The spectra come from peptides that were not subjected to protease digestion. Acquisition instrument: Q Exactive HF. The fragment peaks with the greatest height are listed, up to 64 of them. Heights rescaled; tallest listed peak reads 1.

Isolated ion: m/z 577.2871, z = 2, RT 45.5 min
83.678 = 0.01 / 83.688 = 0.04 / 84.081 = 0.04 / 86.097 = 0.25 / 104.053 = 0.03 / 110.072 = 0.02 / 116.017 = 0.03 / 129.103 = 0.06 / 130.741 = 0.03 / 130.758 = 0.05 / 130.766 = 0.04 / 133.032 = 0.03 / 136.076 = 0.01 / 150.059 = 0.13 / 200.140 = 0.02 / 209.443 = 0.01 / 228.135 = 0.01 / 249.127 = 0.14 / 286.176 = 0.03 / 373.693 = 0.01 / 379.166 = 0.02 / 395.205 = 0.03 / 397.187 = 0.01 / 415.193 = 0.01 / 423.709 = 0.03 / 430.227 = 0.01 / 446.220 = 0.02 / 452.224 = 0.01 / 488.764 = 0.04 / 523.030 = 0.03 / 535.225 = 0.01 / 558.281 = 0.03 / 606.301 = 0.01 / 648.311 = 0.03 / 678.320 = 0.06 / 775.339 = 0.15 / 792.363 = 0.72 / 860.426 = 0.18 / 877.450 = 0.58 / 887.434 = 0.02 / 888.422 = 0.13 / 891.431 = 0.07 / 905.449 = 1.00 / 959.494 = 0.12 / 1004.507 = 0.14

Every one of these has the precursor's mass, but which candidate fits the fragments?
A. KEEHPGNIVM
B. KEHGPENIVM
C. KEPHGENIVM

KEHGPENIVM, labeled B. b and y ions matched to peaks: 6 for A, 8 for B and 6 for C.

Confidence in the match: 99%
Peak labels: y1 at 150.06 | y2 at 249.13 | b3 at 395.21 | b4 at 452.22 | b6 at 678.32 | b7 at 792.36 | b8 at 905.45 | b9 at 1004.51 | b7-17 at 775.34 | b8-18 at 887.43 | b8-17 at 888.42 | a8 at 877.45 | int. NI-28 at 200.14 | int. NI at 228.14 | imm(K-17) at 84.08 | imm(L/I) at 86.10 | imm(M) at 104.05 | imm(H) at 110.07